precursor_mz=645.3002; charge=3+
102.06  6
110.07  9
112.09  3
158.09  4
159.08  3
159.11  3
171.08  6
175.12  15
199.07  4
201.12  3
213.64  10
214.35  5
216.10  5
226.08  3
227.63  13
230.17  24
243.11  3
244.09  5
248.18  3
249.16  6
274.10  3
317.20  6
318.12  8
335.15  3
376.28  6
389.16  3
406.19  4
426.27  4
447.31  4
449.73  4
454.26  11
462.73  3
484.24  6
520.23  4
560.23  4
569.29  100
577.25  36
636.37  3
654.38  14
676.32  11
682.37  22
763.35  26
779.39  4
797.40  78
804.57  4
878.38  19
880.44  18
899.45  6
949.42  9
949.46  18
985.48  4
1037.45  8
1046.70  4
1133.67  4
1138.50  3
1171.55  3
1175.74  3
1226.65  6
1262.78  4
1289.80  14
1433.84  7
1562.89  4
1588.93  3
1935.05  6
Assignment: (tmt)-SHDLDTSADSVGNAC(cam)R - 99%
Mods: a TMT 6/10/11-plex tag on the N-terminus and carbamidomethylation on C15
Molecular formula: C73[13C]4H125N24[15N]O31S
Calculated mass: 1932.8799 Da
Explained intensity: 74%
From protein: 5'-3' exonuclease PLD3 (PLD3, Q8IV08)
Protein positions: 473-488
Organism: Homo sapiens
Cleavage: one end was not made by the enzyme
Order not shown by the fragments: none
Ions assigned:
102.06  6 n/a
110.07  9 H immonium
112.09  3 R-NH3 immonium
158.09  4 y1-NH3
159.08  3 int(SA)
159.11  3 n/a
171.08  6 n/a
175.12  15 y1
199.07  4 n/a
201.12  3 n/a
213.64  10 n/a
214.35  5 n/a
216.10  5 n/a
226.08  3 n/a
227.63  13 b2++
230.17  24 whole tag
243.11  3 int(GNA)
244.09  5 n/a
248.18  3 n/a
249.16  6 n/a
274.10  3 int(SAD)
317.20  6 b1
318.12  8 y2-NH3
335.15  3 y2
376.28  6 n/a
389.16  3 y3-NH3
406.19  4 y3
426.27  4 a2
447.31  4 n/a
449.73  4 b6++
454.26  11 b2
462.73  3 n/a
484.24  6 b7-H2O++
520.23  4 y4
560.23  4 y5-NH3
569.29  100 b3
577.25  36 y5
636.37  3 n/a
654.38  14 a4
676.32  11 y6
682.37  22 b4
763.35  26 y7
779.39  4 b5-H2O
797.40  78 b5
804.57  4 n/a
878.38  19 y8
880.44  18 b6-H2O
899.45  6 n/a
949.42  9 y9
949.46  18 n/a
985.48  4 b7
1037.45  8 n/a
1046.70  4 n/a
1133.67  4 n/a
1138.50  3 n/a
1171.55  3 b9
1175.74  3 n/a
1226.65  6 n/a
1262.78  4 n/a
1289.80  14 n/a
1433.84  7 n/a
1562.89  4 n/a
1588.93  3 n/a
1935.05  6 n/a

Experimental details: The sample was sourced from Homo sapiens. Recorded for this sample: strain: iPSC line with NKX2-1 GFP and SFTPC tdTomato reporters; material: iPSC-derived alveolar epithelial type 2 cells; genotype: doxycycline-inducible KRAS G12D in AAVS1; extract: whole proteome; tmt mix: doxycycline vs vehicle. Proteolysis was carried out with trypsin. The mass spectrometer used for acquisition was Q Exactive HF-X. Fragment m/z values are singly charged equivalents where a charge could be assigned, and as recorded otherwise.